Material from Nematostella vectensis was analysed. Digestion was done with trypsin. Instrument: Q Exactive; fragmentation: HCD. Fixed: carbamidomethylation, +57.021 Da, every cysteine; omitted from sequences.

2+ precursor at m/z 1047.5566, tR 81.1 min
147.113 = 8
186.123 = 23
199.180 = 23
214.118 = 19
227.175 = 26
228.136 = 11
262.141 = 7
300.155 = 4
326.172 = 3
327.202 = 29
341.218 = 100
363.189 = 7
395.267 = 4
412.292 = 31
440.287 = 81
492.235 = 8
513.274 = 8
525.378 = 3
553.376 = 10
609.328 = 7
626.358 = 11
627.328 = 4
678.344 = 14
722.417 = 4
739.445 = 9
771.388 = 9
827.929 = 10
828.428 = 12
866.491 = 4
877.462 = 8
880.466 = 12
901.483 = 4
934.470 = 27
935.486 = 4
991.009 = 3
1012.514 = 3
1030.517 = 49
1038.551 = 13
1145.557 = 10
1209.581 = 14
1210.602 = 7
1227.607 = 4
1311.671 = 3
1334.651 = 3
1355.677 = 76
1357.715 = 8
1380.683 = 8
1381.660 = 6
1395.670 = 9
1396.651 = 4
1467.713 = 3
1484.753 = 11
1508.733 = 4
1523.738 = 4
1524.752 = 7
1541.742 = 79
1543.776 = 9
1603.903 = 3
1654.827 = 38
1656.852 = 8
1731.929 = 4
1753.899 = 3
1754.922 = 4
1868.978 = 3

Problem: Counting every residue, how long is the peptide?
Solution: It has 19 residues.

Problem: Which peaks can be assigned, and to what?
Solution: 147.113 = y1; 186.123 = NV-CO internal; 199.180 = a2; 214.118 = NV internal; 227.175 = b2; 228.136 = IN internal; 262.141 = y2; 300.155 = IGE internal; 326.172 = PID internal; 327.202 = INV internal; 341.218 = b3; 363.189 = y3; 412.292 = a4; 440.287 = b4; 492.235 = y4; 525.378 = a5; 553.376 = b5; 678.344 = y12^2+; 722.417 = b7-NH3; 739.445 = b7; 771.388 = y14^2+; 827.929 = y15^2+; 828.428 = y15^2+ isotope; 877.462 = y16^2+; 901.483 = y8; 934.470 = y17^2+; 991.009 = y18^2+; 1012.514 = y9-H2O; 1030.517 = y9; 1038.551 = precursor-H2O^2+; 1145.557 = y10; 1355.677 = y12; 1467.713 = y13-NH3; 1523.738 = y14-H2O; 1541.742 = y14; 1654.827 = y15; 1731.929 = b16; 1753.899 = y16

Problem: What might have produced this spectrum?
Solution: IINVIGEPIDERGPVETDK
Probability: 99%